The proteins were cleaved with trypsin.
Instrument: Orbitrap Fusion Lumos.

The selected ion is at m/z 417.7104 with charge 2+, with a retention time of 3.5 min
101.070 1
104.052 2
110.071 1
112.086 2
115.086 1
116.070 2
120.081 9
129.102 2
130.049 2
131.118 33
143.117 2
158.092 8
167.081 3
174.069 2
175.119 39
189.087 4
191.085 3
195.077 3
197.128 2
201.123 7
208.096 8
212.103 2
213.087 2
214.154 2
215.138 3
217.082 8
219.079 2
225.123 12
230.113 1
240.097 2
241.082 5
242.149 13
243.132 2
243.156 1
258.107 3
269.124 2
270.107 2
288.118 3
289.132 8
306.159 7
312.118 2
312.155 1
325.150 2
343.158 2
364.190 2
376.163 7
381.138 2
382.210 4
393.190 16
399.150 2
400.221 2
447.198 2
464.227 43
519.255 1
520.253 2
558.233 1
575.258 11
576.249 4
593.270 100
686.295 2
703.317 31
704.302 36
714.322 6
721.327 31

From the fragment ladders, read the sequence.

The precursor at m/z 417.7104, charge 2+, has a neutral mass of 833.406 Da.

y series, C-terminal residue first, counted from water plus a proton (19.018):
y1 175.119: +156.101 = R
y2 306.159: +131.040 = M
y3 393.190: +87.031 = S
y4 464.227: +71.037 = A
y5 593.270: +129.043 = E
y6 721.327: +128.057 = Q
Beyond the last y ion, up to the whole peptide (MH+): 113.09 = L/I

Calculated mass 833.407 Da; matched peptide LQEASMR. Caveat: nothing in these steps tells L from I.

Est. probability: 99%
Peaks accounted for: imm. Q at 101.070 | imm. M at 104.052 | imm. R-NH3 at 112.086 | y1-NH3 at 158.092 | y1 at 175.119 | int. SM-CO at 191.085 | a2 at 214.154 | int. SM at 219.079 | b2-NH3 at 225.123 | int. QE-CO at 230.113 | int. QE-H2O at 240.097 | b2 at 242.149 | int. QE at 258.107 | int. EAS-H2O at 270.107 | int. EAS at 288.118 | y2-NH3 at 289.132 | y2 at 306.159 | y3-NH3 at 376.163 | y3 at 393.190 | y4-NH3 at 447.198 | y4 at 464.227 | y5-H2O at 575.258 | y5 at 593.270 | y6-H2O at 703.317 | y6-NH3 at 704.302 | y6 at 721.327